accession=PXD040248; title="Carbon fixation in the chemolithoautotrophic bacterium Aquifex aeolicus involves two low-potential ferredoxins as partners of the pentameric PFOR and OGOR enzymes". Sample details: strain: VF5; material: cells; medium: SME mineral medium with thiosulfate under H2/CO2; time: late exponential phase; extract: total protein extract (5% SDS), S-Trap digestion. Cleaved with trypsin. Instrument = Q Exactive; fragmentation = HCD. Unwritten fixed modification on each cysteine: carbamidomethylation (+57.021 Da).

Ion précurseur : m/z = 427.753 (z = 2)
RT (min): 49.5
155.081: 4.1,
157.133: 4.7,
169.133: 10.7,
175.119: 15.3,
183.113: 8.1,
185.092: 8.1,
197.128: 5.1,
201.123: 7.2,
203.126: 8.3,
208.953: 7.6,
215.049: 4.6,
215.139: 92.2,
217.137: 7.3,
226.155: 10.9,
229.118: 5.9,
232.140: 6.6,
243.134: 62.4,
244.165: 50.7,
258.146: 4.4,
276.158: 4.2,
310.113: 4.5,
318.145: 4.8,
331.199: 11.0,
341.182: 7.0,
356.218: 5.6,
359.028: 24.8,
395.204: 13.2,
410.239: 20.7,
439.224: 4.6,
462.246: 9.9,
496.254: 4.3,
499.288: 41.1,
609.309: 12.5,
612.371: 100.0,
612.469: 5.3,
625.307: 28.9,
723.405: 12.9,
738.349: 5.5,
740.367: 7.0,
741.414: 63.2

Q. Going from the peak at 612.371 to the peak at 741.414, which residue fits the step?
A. Here the gap is 129.043, a match for glutamate (E) with its residue mass of 129.043.

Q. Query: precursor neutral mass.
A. A neutral mass of 853.491 Da follows from (m/z − 1.00728) × 2.

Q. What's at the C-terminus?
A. Lysine [K].

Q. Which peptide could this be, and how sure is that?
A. IEIAPSPK [99%]

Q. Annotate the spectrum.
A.
612.371: y6+
215.139: a2+
741.414: y7+
243.134: b2+
244.165: y2+
499.288: y5+
410.239: y4-H2O+
723.405: y7-H2O+
331.199: y3+
226.155: y2-H2O+
185.092: int. PS
356.218: b3+

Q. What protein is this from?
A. Biotin carboxylase (accC2, O67449), residues 238 to 245.

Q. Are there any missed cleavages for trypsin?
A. The peptide contains none.